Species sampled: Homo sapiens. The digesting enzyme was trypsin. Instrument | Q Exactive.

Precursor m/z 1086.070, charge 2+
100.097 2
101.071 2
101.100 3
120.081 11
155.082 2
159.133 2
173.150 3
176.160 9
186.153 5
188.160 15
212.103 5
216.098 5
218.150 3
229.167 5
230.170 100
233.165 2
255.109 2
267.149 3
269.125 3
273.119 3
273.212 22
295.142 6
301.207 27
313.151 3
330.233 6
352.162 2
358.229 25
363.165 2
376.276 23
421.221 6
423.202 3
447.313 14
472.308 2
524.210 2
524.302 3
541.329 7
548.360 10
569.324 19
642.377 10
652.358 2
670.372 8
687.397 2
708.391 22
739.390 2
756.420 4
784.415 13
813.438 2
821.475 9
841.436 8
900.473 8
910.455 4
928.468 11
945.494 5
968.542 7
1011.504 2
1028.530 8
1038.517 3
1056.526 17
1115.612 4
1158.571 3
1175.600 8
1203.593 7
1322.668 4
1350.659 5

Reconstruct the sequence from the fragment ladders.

Precursor m/z 1086.070 at 2+ works out to 2170.125 Da neutral mass.

y ions read from the C-terminal end; the starting point is water plus a proton (19.018):
y1 376.276: +357.258 = K(+229.16)
y2 447.313: +71.037 = A
y3 548.360: +101.047 = T
y4 708.391: +160.031 = C(+57.02)
y5 821.475: +113.084 = L/I
y6 968.542: +147.067 = F
y7 1115.612: +147.070 = F
What is left from the last y ion to MH+: 1055.52 = residues left unassigned

The b series is read from the N-terminus and starts from a proton (1.007):
b1 301.207: +300.200 = A with the terminal +229.16
b2 358.229: +57.022 = G
b4 569.324: +211.095 = a gap that may be N + P (this step gives no order)
b5 670.372: +101.048 = T
b6 784.415: +114.043 = N
b7 841.436: +57.021 = G
b8 928.468: +87.032 = S
b9 1056.526: +128.058 = Q
b10 1203.593: +147.067 = F
b11 1350.659: +147.066 = F

Putting the steps together: [+229.1629]-AG[211.095 Da]TNGSQFFLC[+57.0215]TAK[+229.1629]. This is not a full sequence. Each L may be isoleucine.

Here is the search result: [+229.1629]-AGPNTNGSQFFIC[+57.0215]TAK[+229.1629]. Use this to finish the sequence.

211.095: PN, 211.096 by calculation
Its calculated mass is 2170.125 Da, and the precursor gives 2170.125.

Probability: 0.99
Marked peaks: imm(Q) (101.071), imm(F) (120.081), internal GP (155.082), internal PN (212.103), internal NT (216.098), intact tag (230.170), internal TNG-H2O (255.109), internal FF-CO (267.149), internal GPN (269.125), internal TNG (273.119), a1 (273.212), internal FF (295.142), b1 (301.207), internal PNT (313.151), a2 (330.233), b2 (358.229), internal SQF (363.165), y1 (376.276), internal QFF (423.202), y2 (447.313), a4 (541.329), y3 (548.360), b4 (569.324), a5 (642.377), b5-H2O (652.358), b5 (670.372), y4 (708.391), a6 (756.420), b6 (784.415), a7 (813.438), y5 (821.475), b7 (841.436), a8 (900.473), b8-H2O (910.455), b8 (928.468), y6 (968.542), a9 (1028.530), b9-H2O (1038.517), b9 (1056.526), y7 (1115.612), a10 (1175.600), b10 (1203.593), a11 (1322.668), b11 (1350.659)